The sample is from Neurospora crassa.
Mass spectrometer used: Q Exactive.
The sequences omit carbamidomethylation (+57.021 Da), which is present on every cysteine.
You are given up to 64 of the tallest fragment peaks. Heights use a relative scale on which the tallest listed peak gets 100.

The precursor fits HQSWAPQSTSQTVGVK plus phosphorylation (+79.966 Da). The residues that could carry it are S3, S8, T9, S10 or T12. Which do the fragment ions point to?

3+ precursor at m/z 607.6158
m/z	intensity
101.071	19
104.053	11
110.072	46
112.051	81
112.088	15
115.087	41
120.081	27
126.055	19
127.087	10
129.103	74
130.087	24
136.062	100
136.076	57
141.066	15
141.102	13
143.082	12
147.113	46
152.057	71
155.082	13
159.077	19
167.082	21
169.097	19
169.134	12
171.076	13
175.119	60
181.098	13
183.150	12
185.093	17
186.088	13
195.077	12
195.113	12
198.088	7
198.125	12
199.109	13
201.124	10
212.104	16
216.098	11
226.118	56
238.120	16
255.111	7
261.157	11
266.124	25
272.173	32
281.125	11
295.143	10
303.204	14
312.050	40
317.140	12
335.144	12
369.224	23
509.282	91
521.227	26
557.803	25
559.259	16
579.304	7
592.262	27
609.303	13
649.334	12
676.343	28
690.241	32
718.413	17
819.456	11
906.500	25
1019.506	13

Looking at b5 at 690.241 and y9 at 906.500, the match is with S3, not with S8. The evidence from b5 at 690.241, y8 at 819.456 and y9 at 906.500 fits S3 and not T9. ion(s): b5 at 690.241, y7 at 718.413 and y9 at 906.500 | fits: S3 | does not fit: S10. S3 bears the modification, and the peptide is HQS[+79.9663]WAPQSTSQTVGVK.

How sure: very strong
Explained peaks:
101.071  Imm-Q
110.072  Imm-H
129.103  y1-H2O
130.087  y1-NH3
147.113  y1
266.124  b2
303.204  y3
335.144  b3-H3PO4
521.227  b4-H3PO4
557.803  y11-NH3^2
592.262  b5-H3PO4
690.241  b5
718.413  y7
819.456  y8
906.500  y9